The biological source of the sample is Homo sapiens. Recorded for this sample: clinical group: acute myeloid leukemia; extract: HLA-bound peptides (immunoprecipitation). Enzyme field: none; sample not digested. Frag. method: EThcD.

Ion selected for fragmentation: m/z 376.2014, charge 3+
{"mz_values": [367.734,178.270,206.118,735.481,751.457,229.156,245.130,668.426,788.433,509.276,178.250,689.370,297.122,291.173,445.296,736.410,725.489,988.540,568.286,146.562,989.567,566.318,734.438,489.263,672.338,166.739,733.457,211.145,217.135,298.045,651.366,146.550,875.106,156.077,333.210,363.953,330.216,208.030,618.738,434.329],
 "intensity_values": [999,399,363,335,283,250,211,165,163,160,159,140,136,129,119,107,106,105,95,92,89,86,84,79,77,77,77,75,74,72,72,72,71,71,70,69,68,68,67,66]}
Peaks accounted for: 156.077 y1 | 568.286 z5 | 672.338 b5 | 445.296 c3 | 689.370 c5 | 788.433 c6 | 988.540 c8
Putative peptide: KLWDEVLSH
Confidence: 90%
Molecular formula: C52H79N13O15; Order not shown by the fragments: K1-W3, L7-S8